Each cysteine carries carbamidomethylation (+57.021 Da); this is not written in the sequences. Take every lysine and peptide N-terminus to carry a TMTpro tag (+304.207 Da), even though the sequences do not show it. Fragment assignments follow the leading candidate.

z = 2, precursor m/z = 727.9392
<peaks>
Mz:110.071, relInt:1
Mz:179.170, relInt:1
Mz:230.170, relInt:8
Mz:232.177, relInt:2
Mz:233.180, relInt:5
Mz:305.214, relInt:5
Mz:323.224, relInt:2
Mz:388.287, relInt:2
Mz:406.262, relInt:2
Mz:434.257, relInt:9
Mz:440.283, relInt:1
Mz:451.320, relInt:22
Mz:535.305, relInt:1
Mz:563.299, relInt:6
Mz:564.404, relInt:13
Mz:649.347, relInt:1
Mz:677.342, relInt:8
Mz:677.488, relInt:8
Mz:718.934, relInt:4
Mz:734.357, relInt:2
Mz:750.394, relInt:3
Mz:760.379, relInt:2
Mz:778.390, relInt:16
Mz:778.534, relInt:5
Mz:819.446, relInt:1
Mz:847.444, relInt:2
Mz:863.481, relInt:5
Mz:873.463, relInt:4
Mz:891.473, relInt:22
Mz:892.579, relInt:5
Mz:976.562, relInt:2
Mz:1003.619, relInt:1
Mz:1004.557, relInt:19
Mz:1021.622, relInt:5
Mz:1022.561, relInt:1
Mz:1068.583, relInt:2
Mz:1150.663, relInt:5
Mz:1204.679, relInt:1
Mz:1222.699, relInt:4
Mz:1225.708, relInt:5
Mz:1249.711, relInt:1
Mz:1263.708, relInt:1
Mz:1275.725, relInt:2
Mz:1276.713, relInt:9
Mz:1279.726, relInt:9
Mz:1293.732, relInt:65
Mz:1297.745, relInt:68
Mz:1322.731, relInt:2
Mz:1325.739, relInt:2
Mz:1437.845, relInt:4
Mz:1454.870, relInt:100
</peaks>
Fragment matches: 451.320 y1 +K, 564.404 y2 +L, 677.488 y3 +L, 778.534 y4 +T, 892.579 y5 +N, 1021.622 y6 +E, 434.257 b1 +E, 563.299 b2 +E, 677.342 b3 +N, 778.390 b4 +T, 891.473 b5 +L, 1004.557 b6 +L, 1003.619 y6-H2O, 760.379 b4-H2O, 873.463 b5-H2O, 406.262 a1, 535.305 a2, 649.347 a3, 750.394 a4, 863.481 a5, 976.562 a6, 718.934 prec-H2O 2+, 1454.870 prec, 305.214 tag ion
Peptide call: EENTLLK
Confidence: 99%
Not ruled out: none found
Formula: C52[13C]14H113N11[15N]4O20; Calculated monoisotopic mass: 1453.8637 Da; Error: +0.1 ppm; Intensity explained: 56%; Backbone bonds with an ion: 6 of 6; Precursor neutral mass: 1453.864 Da; Order not fixed by the main ion series: none

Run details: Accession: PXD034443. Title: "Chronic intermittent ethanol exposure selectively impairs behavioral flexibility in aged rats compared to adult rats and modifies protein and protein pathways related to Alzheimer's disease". The sample was prepared from Rattus norvegicus. Protease for the digest: trypsin. MS used: Q Exactive HF.